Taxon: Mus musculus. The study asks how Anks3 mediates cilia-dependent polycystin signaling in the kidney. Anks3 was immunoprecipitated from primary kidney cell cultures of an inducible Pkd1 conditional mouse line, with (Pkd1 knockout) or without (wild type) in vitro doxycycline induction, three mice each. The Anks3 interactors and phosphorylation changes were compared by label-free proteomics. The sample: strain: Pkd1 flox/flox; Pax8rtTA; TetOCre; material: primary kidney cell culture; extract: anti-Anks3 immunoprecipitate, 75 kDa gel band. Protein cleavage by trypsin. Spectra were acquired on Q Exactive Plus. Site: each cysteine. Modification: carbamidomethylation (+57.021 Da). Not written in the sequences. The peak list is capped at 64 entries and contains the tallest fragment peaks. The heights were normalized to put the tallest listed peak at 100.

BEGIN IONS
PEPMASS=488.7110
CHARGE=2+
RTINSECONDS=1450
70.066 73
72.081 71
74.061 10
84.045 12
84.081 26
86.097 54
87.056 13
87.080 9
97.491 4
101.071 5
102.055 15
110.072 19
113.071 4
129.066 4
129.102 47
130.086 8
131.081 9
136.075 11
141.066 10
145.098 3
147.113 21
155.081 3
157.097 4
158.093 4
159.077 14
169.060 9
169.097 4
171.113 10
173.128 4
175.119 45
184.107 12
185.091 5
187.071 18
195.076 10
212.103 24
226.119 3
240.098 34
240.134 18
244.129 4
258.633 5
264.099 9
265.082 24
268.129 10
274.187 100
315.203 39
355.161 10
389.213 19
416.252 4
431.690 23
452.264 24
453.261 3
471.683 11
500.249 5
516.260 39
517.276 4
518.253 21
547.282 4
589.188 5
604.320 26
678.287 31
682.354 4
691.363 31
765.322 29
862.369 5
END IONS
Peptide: NPSCEDVR, firm, 99%
Modified residues: only the fixed ones | Molecular formula: C37H61N13O16S | Calculated mass: 975.4080 Da | Precursor mass error: -0.6 ppm | Bond coverage: 7 of 7 | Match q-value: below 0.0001 | Protein: 7SK snRNA methylphosphate capping enzyme (Mepce, Q8K3A9) | Residues: 403-410 | Species: Mus musculus | Order taken from the database: none
Identified fragments:
ion	m/z
y1	175.119
y2	274.187
y3	389.213
y4	518.253
y5	678.287
y6	765.322
y7	862.369
y7++	431.690
b2	212.103
y1-NH3	158.093
y4-H2O	500.249
b2-NH3	195.076
a1	87.056
a2	184.107
internal-PS-CO	157.097
internal-PS	185.091
internal-PSCED	589.188
imm(P)	70.066
imm(V)	72.081
imm(E-H2O)	84.045
imm(E)	102.055